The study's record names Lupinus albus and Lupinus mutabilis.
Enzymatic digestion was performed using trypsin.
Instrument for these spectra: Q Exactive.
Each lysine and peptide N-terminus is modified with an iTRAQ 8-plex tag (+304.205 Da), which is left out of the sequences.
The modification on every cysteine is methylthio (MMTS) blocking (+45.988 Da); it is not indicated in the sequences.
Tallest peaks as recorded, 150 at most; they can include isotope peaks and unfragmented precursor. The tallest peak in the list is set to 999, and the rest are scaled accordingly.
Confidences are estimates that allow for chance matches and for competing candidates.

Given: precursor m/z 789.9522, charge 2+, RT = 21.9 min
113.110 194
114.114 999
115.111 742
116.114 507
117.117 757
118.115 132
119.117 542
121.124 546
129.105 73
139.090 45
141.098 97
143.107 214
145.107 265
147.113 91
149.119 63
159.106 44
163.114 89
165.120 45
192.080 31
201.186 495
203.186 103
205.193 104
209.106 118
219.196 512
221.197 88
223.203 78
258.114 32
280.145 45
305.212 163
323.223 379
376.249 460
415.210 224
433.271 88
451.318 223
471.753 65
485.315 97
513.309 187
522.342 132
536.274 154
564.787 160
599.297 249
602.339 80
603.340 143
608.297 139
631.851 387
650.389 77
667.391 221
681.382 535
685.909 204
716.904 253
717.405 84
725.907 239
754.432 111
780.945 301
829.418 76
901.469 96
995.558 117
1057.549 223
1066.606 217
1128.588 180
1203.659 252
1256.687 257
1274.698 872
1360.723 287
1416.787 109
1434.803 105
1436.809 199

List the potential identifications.
AHASTEGVAK - 90%

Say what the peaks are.
113.110 [reporter], 114.114 [reporter], 115.111 [reporter], 116.114 [reporter], 117.117 [reporter], 118.115 [reporter], 119.117 [reporter], 305.212 [whole tag], 376.249 [b1], 451.318 [y1], 485.315 [a2], 513.309 [b2], 602.339 [y9(2+)], 780.945 [parent-H2O(2+)], 901.469 [b6], 995.558 [y7], 1057.549 [b8], 1066.606 [y8], 1128.588 [b9], 1203.659 [y9]